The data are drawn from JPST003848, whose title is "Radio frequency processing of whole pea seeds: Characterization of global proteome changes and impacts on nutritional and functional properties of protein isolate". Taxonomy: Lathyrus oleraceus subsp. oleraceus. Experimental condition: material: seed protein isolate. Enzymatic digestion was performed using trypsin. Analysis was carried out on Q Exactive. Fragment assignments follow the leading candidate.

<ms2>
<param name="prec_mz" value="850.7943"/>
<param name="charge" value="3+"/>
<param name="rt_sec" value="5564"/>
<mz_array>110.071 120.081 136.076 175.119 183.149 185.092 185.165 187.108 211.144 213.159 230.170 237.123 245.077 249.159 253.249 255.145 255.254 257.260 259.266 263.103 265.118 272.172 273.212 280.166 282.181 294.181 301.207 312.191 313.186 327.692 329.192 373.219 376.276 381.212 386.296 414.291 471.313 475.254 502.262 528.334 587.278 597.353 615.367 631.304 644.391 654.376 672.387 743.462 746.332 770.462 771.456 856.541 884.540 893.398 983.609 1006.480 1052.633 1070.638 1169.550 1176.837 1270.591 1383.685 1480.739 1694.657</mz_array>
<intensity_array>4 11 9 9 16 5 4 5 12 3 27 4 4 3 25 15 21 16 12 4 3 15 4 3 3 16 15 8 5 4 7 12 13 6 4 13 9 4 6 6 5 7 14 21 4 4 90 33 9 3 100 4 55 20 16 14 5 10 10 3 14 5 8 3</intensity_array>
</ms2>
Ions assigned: 175.119 is y1 +R, 272.172 is y2 +P, 373.219 is y3 +T, 502.262 is y4 +E, 631.304 is y5 +E, 746.332 is y6 +D, 893.398 is y7 +F, 1006.480 is y8 +I, 1169.550 is y9 +Y, 1270.591 is y10 +T, 1383.685 is y11 +L, 1480.739 is y12 +P, 301.207 is b1 +(+229.16)-A, 414.291 is b2 +I, 471.313 is b3 +G, 528.334 is b4 +G, 615.367 is b5 +S, 672.387 is b6 +G, 771.456 is b7 +V, 884.540 is b8 +L, 983.609 is b9 +V, 1070.638 is b10 +S, 255.145 is y2-NH3, 597.353 is b5-H2O, 654.376 is b6-H2O, 1052.633 is b10-H2O, 273.212 is a1, 386.296 is a2, 644.391 is a6, 743.462 is a7, 856.541 is a8, 183.149 is PL-CO internal, 185.092 is SP internal, 185.165 is VL-CO internal, 187.108 is VS internal, 211.144 is PL internal, 213.159 is VL internal, 237.123 is TY-CO internal, 245.077 is DE internal, 263.103 is FD internal, 265.118 is TY internal, 294.181 is PLT-H2O internal, 312.191 is PLT internal, 475.254 is PLTY internal, 120.081 is imm(F), 136.076 is imm(Y), 230.170 is cleaved tag
Ranking: {"(+229.16)-AIGGSGVLVSPLTYIFDEETPR": "99%"}
Formula: C113[13C]4H185N26[15N]O36 | Precursor error: +1.2 ppm | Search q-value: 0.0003 | Protein: ATP phosphoribosyltransferase (KIW84_015875, A0A9D5H1A3) | Observed mass: 2549.361 Da